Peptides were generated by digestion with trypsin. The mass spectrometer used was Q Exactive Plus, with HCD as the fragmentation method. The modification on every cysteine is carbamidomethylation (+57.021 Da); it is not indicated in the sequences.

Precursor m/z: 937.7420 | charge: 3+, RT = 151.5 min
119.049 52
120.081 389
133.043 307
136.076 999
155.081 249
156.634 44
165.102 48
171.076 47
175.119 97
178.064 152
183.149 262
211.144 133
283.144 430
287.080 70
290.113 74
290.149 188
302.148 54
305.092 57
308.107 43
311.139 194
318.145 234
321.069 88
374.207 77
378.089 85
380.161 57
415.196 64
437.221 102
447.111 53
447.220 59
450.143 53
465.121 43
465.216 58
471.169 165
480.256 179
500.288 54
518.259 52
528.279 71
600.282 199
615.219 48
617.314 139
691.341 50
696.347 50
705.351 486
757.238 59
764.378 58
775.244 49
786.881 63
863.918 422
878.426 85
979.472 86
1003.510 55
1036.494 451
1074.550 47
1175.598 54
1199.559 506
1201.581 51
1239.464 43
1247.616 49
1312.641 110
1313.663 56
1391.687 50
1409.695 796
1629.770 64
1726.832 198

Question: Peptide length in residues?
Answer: 23 residues long.

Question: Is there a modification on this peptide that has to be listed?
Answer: No.

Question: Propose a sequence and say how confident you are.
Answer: YFCCGSYFPGYPIYGTNFHGTFR (0.99)

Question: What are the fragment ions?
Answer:
Imm-F	120.08
Imm-C(cam)	133.04
Imm-Y	136.08
int. PG	155.08
y1	175.12
int. PI-CO	183.15
int. PI	211.14
a2	283.14
int. CGS-H2O	287.08
int. FPG	302.15
int. CGS	305.09
int. FC	308.11
b2	311.14
int. PGY	318.15
int. CC	321.07
int. YPI	374.21
int. CCG	378.09
int. PGYP	415.20
int. CCGS	465.12
int. YFPG	465.22
b3	471.17
y4	480.26
int. PGYPI	528.28
y10++	600.28
y5	617.31
int. PGYPIY	691.34
y12-H2O++	696.35
y12++	705.35
b6-H2O	757.24
y6	764.38
y13++	786.88
y15++	863.92
y7	878.43
y8	979.47
y9	1036.49
y10	1199.56
b10	1239.46
y11	1312.64
y12-H2O	1391.69
y12	1409.70
y14	1629.77
y15	1726.83

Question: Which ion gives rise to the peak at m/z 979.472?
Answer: The signal at m/z 979.472 corresponds to y8, namely the last 8 residues (TNFHGTFR), charge 1+.